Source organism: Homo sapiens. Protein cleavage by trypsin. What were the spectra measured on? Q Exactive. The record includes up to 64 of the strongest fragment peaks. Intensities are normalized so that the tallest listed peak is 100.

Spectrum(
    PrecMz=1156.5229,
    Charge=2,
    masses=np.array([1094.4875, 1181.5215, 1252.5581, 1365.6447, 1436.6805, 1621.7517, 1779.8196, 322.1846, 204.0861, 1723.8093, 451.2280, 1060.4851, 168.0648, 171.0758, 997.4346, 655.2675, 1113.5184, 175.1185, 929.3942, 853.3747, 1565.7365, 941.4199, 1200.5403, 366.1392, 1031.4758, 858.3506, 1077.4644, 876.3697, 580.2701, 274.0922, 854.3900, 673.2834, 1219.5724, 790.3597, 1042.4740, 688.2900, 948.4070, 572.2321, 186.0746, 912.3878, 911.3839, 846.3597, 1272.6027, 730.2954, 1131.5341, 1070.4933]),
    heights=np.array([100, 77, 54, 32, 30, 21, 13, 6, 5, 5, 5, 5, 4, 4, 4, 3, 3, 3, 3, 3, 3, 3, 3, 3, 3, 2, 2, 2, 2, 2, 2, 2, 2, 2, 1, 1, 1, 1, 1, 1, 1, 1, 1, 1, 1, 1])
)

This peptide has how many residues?
23 residues long.

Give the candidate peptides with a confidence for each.
1. TSAGSEGTGQALASPGSC[Carbamidomethyl]LEEFR	very high

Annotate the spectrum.
1094.49: y(9)
1181.52: y(10)
1252.56: y(11)
1365.64: y(12)
1436.68: y(13)
1621.75: y(15)
1779.82: y(17)
322.18: y(2)
451.23: y(3)
1060.49: b(12)
171.08: b(2)-H2O
997.43: y(8)
1113.52: b(13)-H2O
175.12: y(1)
929.39: b(11)-H2O
853.37: y(6)
1200.54: b(14)-H2O
858.35: b(10)-H2O
1077.46: y(9)-NH3
876.37: b(10)
580.27: y(4)
673.28: b(8)-H2O
1042.47: b(12)-H2O
572.23: b(7)-H2O
730.30: b(9)-H2O
1131.53: b(13)

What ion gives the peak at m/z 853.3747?
That peak, m/z 853.3747, is y(6): the last 6 residues (CLEEFR), charge 1+.